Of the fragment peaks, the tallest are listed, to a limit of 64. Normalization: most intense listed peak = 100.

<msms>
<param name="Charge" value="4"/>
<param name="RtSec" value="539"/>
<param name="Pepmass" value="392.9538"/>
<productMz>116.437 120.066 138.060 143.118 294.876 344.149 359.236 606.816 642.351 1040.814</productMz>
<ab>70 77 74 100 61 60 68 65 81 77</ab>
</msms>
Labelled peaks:
- y3 +IAR, 359.236
- y6 +PAD, 642.351
- y10++, 606.816
- a2, 143.118
Proposed peptide: AVADNYHRPADIAR (0.60); something else (0.40)
Neutral mass: 1567.786 Da

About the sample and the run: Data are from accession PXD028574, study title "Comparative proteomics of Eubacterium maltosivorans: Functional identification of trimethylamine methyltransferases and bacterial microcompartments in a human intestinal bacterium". Taxonomy: Eubacterium maltosivorans. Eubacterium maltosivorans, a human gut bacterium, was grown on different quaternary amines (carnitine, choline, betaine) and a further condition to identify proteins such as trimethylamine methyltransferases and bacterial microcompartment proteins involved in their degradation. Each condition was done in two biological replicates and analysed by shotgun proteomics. The sample: material: cells; medium: basal medium with 2.5 g/L peptone and 2.5 g/L yeast extract; treatment: carnitine; dose: 20 mM; time: late exponential phase. Digestion of the proteins employed trypsin. Fragmentation: HCD; instrument: Orbitrap Exploris 480.